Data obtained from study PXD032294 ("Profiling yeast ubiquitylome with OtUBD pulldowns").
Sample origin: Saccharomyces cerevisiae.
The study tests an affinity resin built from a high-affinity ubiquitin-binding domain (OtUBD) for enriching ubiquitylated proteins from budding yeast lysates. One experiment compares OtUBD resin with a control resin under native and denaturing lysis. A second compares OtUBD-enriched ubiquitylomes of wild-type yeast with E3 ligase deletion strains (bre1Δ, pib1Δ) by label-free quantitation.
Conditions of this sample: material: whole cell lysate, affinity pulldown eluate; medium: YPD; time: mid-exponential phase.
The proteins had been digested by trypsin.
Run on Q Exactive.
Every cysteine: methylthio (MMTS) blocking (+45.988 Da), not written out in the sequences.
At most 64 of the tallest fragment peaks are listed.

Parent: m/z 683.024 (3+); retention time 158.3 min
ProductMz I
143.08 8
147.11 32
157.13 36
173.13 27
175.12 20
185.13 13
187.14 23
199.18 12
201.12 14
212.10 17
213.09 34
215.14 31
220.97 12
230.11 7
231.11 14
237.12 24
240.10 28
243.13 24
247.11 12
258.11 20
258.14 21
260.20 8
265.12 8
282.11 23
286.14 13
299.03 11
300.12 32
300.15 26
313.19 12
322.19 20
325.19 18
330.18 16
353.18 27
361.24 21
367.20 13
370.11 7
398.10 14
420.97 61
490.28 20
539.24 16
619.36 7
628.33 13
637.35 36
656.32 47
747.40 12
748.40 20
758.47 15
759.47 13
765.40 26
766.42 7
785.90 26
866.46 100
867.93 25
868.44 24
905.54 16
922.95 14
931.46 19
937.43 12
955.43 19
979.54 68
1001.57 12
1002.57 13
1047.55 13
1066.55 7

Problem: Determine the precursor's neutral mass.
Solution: The value is 2046.050 Da, the product of (m/z − 1.00728) and 3.

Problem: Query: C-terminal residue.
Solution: Lysine, symbol K.

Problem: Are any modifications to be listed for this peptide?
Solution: None.

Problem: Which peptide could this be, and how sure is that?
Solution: EQLEGVPDSILTQFETIK
How sure: confident
Close rivals: none found

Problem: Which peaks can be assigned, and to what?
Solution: 147.11 is y1, 230.11 is a2, 240.10 is b2-H2O, 258.11 is b2, 260.20 is y2, 282.11 is int. PDS-H2O, 286.14 is int. EGV, 300.12 is int. PDS, 300.15 is int. LEG, 353.18 is b3-H2O, 361.24 is y3, 490.28 is y4, 539.24 is b5-H2O, 628.33 is a6, 637.35 is y5, 656.32 is b6, 747.40 is y6-H2O, 866.46 is y7, 937.43 is b9-H2O, 955.43 is b9, 979.54 is y8

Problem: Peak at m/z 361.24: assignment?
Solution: Assignment for m/z 361.24: y3, i.e. the last 3 residues (TIK), charge 1+.

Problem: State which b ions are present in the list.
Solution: b2, b6 and b9.

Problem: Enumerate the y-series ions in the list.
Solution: y1, y2, y3, y4, y5, y7 and y8.